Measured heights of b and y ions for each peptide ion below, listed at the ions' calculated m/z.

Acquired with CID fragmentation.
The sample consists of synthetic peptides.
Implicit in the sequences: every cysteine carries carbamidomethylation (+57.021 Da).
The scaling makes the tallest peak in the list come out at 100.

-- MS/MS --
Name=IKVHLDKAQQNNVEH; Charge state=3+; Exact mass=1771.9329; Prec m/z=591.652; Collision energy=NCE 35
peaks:
	242.186   7 b_2
	249.619   2 y_4^2
	285.119   4 y_2
	341.255   7 b_3
	370.670   1 y_6^2
	384.188   4 y_3
	417.763   2 b_7^2
	453.282   2 b_8^2
	470.218   2 y_8^2
	478.314   14 b_4
	498.231   4 y_4
	517.311   2 b_9^2
	534.265   7 y_9^2
	581.341   1 b_10^2
	612.274   4 y_5
	648.321   24 y_11^2
	695.383   5 b_12^2
	706.425   5 b_6
	716.850   67 y_12^2
	740.332   5 y_6
	744.918   16 b_13^2
	766.384   100 y_13^2
	809.439   58 b_14^2
	830.432   1 y_14^2
	834.520   2 b_7
	868.391   2 y_7
	905.557   2 b_8
	939.428   10 y_8
	1067.523   1 y_9
	1182.550   2 y_10
	1295.634   1 y_11

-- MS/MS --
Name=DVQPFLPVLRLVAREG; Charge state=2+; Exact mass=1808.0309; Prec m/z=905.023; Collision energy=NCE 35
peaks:
	432.220   1 y_4
	555.343   2 y_10^2
	611.885   2 y_11^2
	644.373   3 y_6
	733.946   20 y_13^2
	797.975   5 y_14^2
	802.985   7 b_14^2
	847.509   100 y_15^2
	867.507   5 b_15^2
	896.488   6 b_8
	1109.679   5 y_10
	1165.673   1 b_10
	1377.825   1 b_12
	1448.862   1 b_13
	1466.884   3 y_13

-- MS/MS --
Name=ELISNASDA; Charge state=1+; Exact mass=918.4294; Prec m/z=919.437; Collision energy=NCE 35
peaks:
	292.114   2 y_3
	356.218   5 b_3
	363.151   2 y_4
	443.250   5 b_4
	477.194   17 y_5
	557.293   13 b_5
	564.226   58 y_6
	628.330   62 b_6
	677.310   36 y_7
	715.362   27 b_7
	830.389   100 b_8